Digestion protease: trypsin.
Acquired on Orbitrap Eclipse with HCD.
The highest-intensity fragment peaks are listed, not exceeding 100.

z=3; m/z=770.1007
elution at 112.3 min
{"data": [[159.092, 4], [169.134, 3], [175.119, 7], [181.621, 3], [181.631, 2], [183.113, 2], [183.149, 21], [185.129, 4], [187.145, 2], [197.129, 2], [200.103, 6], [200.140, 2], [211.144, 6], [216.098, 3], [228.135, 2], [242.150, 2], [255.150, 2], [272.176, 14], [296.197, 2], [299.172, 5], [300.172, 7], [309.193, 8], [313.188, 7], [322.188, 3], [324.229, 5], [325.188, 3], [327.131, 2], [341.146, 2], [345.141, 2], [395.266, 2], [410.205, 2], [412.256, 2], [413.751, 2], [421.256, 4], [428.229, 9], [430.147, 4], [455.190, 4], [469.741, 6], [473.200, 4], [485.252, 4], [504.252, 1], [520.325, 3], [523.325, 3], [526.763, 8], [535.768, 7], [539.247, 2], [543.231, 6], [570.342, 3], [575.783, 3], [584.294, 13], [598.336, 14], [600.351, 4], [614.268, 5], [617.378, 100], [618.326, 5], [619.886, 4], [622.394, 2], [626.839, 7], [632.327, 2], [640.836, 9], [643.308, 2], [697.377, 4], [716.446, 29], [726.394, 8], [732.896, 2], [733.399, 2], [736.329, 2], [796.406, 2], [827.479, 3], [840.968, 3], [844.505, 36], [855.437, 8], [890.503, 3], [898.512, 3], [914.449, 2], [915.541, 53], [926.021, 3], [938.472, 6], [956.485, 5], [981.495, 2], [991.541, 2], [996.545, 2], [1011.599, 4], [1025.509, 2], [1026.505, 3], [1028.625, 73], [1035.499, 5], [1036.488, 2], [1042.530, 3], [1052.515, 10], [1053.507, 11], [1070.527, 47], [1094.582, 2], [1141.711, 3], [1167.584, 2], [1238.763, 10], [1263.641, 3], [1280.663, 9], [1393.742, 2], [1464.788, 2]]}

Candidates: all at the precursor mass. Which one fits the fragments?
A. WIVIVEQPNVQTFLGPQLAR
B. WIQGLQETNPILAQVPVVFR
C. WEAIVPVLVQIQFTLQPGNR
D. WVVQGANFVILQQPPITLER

Answer B: WIQGLQETNPILAQVPVVFR. Matched b and y ions stand at 2 for A, 25 for B, 1 for C and 2 for D.

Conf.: 0.98
Peak assignments:
* 617.38 = y5
* 1028.63 = y9
* 915.54 = y8
* 1070.53 = b9
* 844.51 = y7
* 716.45 = y6
* 183.15 = int PI-CO
* 598.34 = b5
* 272.18 = a2
* 1053.51 = b9-NH3
* 1052.52 = b9-H2O
* 1238.76 = y11
* 1280.66 = b11
* 428.23 = b3
* 726.39 = b6
* 309.19 = y5 2+
* 855.44 = b7
* 300.17 = b2
* 175.12 = y1
* 313.19 = int LAQ
* 211.14 = int PI
* 200.10 = int AQ
* 938.47 = b8-H2O
* 956.49 = b8
* 299.17 = int IQG
* 324.23 = int PIL
* 485.25 = b4
* 600.35 = y5-NH3
* 159.09 = imm. W
* 473.20 = int QETN
* 421.26 = y3
* 619.89 = y11 2+
* 1011.60 = y9-NH3
* 185.13 = int LA
* 520.33 = y4
* 570.34 = a5
* 322.19 = y2
* 1263.64 = b11-NH3
* 1141.71 = y10
* 216.10 = int TN
* 827.48 = y7-NH3
* 1042.53 = a9
* 325.19 = int NPI
* 898.51 = y8-NH3
* 523.33 = int PILAQ
* 169.13 = int VP-CO
* 200.14 = int QV-CO
* 242.15 = int IQ
* 197.13 = int VP
* 412.26 = int IQGL
* 395.27 = int PILA
* 327.13 = int ETN-H2O
* 228.14 = int QV
* 296.20 = int VPV
* 1167.58 = b10
* 996.55 = y18-NH3 2+
* 622.39 = int PILAQV
* 345.14 = int ETN
* 1464.79 = b13
* 1393.74 = b12